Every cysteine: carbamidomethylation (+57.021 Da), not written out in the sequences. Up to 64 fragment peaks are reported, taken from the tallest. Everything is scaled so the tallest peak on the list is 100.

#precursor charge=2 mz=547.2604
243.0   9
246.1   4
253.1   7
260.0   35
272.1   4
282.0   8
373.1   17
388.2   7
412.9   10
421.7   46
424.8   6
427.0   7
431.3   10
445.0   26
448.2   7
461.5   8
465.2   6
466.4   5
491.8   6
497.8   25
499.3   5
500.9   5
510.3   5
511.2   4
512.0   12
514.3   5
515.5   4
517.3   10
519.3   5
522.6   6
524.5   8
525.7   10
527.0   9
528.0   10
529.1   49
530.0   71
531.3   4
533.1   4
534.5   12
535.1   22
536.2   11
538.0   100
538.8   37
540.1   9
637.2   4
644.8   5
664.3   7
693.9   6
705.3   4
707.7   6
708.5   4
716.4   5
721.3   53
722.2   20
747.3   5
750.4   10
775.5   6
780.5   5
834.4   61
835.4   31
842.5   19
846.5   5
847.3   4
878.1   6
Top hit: VCIGESCLR 0.99
Modifications: only the fixed ones | Chemical formula: C43H76N14O15S2 | Calculated monoisotopic mass: 1092.5056 Da | Precursor error: +0.6 ppm | Intensity explained: 43% | Cleavages seen: 6 of 8 | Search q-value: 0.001 | Protein: Pherophorin domain-containing protein (CHLRE_10g452250v5, A8I011) | Neutral mass: 1092.506 Da | Order taken from the database: C7-R9
Explained peaks:
243.0   9 b2-NH3+
246.1   4 ?
253.1   7 ?
260.0   35 b2+
272.1   4 ?
282.0   8 ?
373.1   17 b3+
388.2   7 ?
412.9   10 ?
421.7   46 ?
424.8   6 ?
427.0   7 ?
431.3   10 y3-NH3+
445.0   26 ?
448.2   7 y3+
461.5   8 ?
465.2   6 ?
466.4   5 ?
491.8   6 ?
497.8   25 y8++
499.3   5 ?
500.9   5 ?
510.3   5 ?
511.2   4 ?
512.0   12 ?
514.3   5 ?
515.5   4 ?
517.3   10 y4-H2O+
519.3   5 ?
522.6   6 ?
524.5   8 ?
525.7   10 ?
527.0   9 ?
528.0   10 ?
529.1   49 ?
530.0   71 ?
531.3   4 ?
533.1   4 ?
534.5   12 ?
535.1   22 y4+
536.2   11 ?
538.0   100 precursor-H2O++
538.8   37 ?
540.1   9 ?
637.2   4 ?
644.8   5 ?
664.3   7 y5+
693.9   6 ?
705.3   4 ?
707.7   6 ?
708.5   4 ?
716.4   5 ?
721.3   53 y6+
722.2   20 y6+ isotope
747.3   5 ?
750.4   10 ?
775.5   6 ?
780.5   5 ?
834.4   61 y7+
835.4   31 y7+ isotope
842.5   19 ?
846.5   5 ?
847.3   4 ?
878.1   6 ?

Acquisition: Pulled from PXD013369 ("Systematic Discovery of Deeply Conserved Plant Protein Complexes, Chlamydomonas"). The biological source of the sample is Chlamydomonas reinhardtii. Conditions of this sample: run type: fraction series; strain: UTEX 2337 (cell wall-less); material: whole cells; extract: nuclear extract (CelLytic PN kit); method: size exclusion fractionation (BioSep-SEC-s4000), Orbitrap Fusion; fraction: 14. The peptides come from proteins digested with trypsin. Low-resolution MS/MS; allow 0.5 m/z on fragment masses.